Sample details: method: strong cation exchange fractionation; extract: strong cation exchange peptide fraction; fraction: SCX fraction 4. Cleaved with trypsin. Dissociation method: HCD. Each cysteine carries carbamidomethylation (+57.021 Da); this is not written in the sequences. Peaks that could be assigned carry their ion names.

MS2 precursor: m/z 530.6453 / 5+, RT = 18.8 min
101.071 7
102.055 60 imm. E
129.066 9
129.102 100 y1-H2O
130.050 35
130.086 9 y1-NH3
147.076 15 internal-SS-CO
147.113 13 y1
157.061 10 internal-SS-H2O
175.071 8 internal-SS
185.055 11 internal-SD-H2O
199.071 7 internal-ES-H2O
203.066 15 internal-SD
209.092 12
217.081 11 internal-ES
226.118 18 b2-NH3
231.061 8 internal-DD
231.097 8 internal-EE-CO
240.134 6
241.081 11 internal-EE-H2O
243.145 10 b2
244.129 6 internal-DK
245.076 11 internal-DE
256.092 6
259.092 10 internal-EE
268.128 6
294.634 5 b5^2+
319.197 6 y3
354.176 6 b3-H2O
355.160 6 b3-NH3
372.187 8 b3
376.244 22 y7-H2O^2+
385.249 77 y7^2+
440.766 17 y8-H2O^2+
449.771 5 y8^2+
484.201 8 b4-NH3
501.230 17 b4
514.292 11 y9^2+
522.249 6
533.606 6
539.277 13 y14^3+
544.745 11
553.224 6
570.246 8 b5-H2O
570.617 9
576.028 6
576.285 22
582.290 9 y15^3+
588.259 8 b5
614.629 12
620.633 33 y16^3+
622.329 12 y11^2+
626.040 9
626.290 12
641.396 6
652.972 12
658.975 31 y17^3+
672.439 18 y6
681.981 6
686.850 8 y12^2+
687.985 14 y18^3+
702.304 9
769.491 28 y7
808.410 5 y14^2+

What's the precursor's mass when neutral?
The expression (m/z − 1.00728) × 5 evaluates to 2648.190 Da.

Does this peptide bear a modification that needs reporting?
The answer is no.

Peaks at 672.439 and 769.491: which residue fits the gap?
Difference 97.052, in line with proline (P) (residue mass 97.053).

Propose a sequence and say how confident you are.
* NKEESSDDEDKESEEEPPKKTAK, 0.99

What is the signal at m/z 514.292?
It is y9^2+ at m/z 514.292: the last 9 residues (EEPPKKTAK), charge 2+.

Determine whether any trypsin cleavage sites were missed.
No cut occurred after K2, K11, K19 and K20, so the count is 4.